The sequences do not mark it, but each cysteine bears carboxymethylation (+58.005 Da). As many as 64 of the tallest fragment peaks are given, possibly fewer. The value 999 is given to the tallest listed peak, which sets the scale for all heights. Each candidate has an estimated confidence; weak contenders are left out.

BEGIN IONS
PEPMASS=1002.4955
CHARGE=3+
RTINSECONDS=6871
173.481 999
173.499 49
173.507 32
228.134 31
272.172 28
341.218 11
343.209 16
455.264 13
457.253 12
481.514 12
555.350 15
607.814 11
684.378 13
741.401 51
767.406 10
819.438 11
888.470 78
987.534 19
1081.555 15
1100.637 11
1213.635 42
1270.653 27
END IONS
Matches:
1) VQINPSQGSAVFDFSGTGPEVFGNLNAPR (0.99)
Formula: C133H201N37O43; Calculated monoisotopic mass: 3004.4679 Da; Share of listed intensity explained: 24%; Backbone bonds with an ion: 14 of 28; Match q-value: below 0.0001; Precursor neutral mass: 3004.465 Da
Annotation:
* 228.134 = b2
* 272.172 = y2
* 341.218 = b3
* 343.209 = y3
* 455.264 = b4
* 457.253 = y4
* 684.378 = y6
* 741.401 = y7
* 767.406 = b7
* 888.470 = y8
* 987.534 = y9
* 1081.555 = b11
* 1213.635 = y11
* 1270.653 = y12

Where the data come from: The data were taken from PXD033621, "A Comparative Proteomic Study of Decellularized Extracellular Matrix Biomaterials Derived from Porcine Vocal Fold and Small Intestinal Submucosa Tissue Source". Sampled organism(s): Sus scrofa. Sample conditions: material: vocal fold; treatment: decellularized. Protein cleavage by trypsin. Acquired on Orbitrap Fusion.